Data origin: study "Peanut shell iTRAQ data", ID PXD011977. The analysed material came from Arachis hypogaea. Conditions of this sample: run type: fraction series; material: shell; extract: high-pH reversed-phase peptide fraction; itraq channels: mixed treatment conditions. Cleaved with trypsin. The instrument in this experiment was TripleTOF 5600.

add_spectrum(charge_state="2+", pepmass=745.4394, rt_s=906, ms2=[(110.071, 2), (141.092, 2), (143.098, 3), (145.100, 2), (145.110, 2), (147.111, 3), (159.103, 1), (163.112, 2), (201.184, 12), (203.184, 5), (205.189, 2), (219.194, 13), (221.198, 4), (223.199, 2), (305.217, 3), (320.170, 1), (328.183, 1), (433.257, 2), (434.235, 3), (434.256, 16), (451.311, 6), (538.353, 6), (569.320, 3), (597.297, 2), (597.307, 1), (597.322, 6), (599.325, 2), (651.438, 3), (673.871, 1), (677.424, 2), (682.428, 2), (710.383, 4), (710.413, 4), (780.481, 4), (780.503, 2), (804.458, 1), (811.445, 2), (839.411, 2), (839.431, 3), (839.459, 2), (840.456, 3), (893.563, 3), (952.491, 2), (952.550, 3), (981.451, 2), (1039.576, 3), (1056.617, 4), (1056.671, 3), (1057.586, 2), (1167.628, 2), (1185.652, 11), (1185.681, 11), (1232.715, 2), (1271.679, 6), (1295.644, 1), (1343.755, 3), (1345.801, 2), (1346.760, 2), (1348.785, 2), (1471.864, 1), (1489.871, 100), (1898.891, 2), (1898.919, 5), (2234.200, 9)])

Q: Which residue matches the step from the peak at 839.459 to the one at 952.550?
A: A gap of 113.091 fits leucine or isoleucine (L/I), residue mass 113.084.

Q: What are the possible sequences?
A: {"(itraq8)-EYIEISK(itraq8)": "probable"}

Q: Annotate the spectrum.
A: 305.22 whole tag | 434.26 b(1) | 538.35 y(2) | 569.32 a(2) | 597.32 b(2) | 651.44 y(3) | 710.41 b(3) | 780.48 y(4) | 839.46 b(4) | 893.56 y(5) | 952.55 b(5) | 1039.58 b(6) | 1056.62 y(6) | 1489.87 precursor

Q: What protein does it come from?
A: phosphoenolpyruvate carboxylase (Ahy_A03g014768, A0A445DYI0), residues 933 to 939 (shared; other genes: 4).

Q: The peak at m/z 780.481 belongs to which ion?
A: For m/z 780.481, the assignment is y(4): the last 4 residues (EISK), charge 1+.

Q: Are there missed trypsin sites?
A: No, none.